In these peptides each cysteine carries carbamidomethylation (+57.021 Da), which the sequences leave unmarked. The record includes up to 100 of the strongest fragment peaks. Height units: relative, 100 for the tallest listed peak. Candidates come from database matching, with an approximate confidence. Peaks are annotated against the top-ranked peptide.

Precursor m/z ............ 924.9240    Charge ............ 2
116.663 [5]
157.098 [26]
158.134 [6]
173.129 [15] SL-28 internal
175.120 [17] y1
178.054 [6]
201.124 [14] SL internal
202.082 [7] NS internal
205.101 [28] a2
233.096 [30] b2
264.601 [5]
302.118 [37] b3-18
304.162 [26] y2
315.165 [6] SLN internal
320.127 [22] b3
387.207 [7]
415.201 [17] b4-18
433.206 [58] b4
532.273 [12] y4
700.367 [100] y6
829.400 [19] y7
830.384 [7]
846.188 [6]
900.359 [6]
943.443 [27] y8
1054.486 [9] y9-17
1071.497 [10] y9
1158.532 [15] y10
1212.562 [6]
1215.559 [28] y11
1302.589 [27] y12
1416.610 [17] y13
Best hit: TMSLNSGSQNEPAVEER - very strong, 99%
Mods: none | Elemental formula: C73H121N23O31S | Theoretical neutral mass: 1847.8320 Da | Precursor error: +0.8 ppm | Share of listed intensity explained: 87% | Bonds covered: 13 of 16 | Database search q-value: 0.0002 | Neutral mass: 1847.833 Da

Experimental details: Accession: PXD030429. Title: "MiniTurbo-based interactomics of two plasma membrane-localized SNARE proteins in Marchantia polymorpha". Origin (species): Marchantia polymorpha. Cleaved with trypsin. Fragment spectra were generated by HCD and measured on Q Exactive.